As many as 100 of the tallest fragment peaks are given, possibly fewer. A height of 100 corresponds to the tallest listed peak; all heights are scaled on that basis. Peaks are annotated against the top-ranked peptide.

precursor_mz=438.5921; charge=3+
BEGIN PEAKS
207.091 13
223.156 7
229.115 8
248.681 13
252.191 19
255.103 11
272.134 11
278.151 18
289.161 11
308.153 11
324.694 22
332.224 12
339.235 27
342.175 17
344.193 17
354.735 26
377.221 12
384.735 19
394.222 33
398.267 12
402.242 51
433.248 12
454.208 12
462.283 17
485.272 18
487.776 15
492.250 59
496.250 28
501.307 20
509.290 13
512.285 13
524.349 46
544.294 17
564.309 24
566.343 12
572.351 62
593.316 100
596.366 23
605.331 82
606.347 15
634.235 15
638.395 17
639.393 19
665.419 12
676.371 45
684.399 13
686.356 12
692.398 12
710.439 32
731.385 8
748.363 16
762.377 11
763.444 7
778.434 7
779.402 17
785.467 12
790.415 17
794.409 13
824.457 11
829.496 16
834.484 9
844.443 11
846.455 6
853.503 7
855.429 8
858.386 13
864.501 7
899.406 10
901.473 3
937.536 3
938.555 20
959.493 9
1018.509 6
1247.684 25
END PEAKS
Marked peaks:
- 278.151: y2
- 377.221: y3
- 492.250: y4
- 605.331: y5
- 676.371: y6
- 790.415: y7
- 524.349: b5
- 638.395: b6
- 937.536: b9
- 692.398: b7-NH3
- 339.235: internal KPL
Call: GKKPLNALDVMK
Assignment confidence: 99%
Theoretical neutral mass: 1312.7537 Da | Mass error: +0.6 ppm | Explained intensity: 24% | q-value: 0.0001 | Source protein: Synaptopodin-2 (SYNPO2, Q9UMS6) | Residues: 955-966 | Organism: Homo sapiens

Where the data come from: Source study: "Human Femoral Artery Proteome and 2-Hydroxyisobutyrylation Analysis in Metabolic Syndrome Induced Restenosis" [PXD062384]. Material from Homo sapiens was analysed. The enzyme used for digestion was trypsin. Acquisition instrument: timsTOF Pro. Fragment m/z values are singly charged equivalents where a charge could be assigned, and as recorded otherwise.